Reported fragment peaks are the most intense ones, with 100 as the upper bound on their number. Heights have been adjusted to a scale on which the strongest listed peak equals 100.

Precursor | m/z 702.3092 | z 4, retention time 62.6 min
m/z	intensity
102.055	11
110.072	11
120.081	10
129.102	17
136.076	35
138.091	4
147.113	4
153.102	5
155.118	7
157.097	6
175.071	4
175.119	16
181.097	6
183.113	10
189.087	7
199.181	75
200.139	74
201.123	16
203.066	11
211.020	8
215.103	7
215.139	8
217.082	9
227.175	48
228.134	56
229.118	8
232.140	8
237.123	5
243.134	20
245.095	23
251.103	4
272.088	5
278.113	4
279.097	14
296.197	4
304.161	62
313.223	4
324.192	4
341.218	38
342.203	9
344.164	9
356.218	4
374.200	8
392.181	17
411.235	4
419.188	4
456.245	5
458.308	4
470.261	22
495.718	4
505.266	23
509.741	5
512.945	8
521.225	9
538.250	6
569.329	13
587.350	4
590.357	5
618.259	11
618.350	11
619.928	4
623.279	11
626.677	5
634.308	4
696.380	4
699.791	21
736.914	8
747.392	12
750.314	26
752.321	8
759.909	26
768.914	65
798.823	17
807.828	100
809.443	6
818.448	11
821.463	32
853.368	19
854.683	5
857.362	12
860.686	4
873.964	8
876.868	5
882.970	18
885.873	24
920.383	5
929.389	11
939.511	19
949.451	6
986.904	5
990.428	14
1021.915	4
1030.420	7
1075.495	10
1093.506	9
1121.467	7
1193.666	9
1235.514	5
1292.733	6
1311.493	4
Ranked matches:
1. IIYDIESDSGVDTYNMHTEGFDER (0.99)
Molecular formula: C120H176N30O46S | Monoisotopic mass: 2805.2076 Da | Precursor error: +0.0 ppm | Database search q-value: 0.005 | Residues whose order the peaks leave open: Y3-D4, G20-F21
Assignments: {"102.055": "immonium E", "110.072": "immonium H", "120.081": "immonium F", "129.102": "int GV-28", "136.076": "immonium Y", "157.097": "int GV", "175.071": "int SD-28", "175.119": "y1", "189.087": "int ES-28", "199.181": "a2", "201.123": "int DI-28", "203.066": "int SD", "215.103": "int VD", "215.139": "int IE-28", "217.082": "int ES", "227.175": "b2", "229.118": "int DI", "243.134": "int IE", "251.103": "int YD-28", "278.113": "int YN", "279.097": "int YD", "304.161": "y2", "392.181": "int IYD", "419.188": "y3", "495.718": "y8^2+", "505.266": "b4", "521.225": "int YDIE", "590.357": "a5", "618.259": "y10^2+", "618.350": "b5", "619.928": "y16^3+", "623.279": "y5", "699.791": "y11^2+", "747.392": "b6", "750.314": "y12^2+", "752.321": "y6", "798.823": "y13-18^2+", "807.828": "y13^2+", "853.368": "y7", "857.362": "y14^2+", "860.686": "y22^3+", "876.868": "y15-18^2+", "885.873": "y15^2+", "920.383": "y16-18^2+", "929.389": "y16^2+", "949.451": "b8", "986.904": "y17^2+", "990.428": "y8", "1021.915": "y18-17^2+", "1030.420": "y18^2+", "1075.495": "b10-18", "1093.506": "b10", "1121.467": "y9", "1235.514": "y10"}

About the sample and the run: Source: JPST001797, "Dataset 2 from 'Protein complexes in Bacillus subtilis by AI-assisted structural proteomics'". This sample is of Bacillus subtilis subsp. subtilis str. 168 origin. Peptides were generated by digestion with trypsin. MS/MS acquired on Q Exactive HF.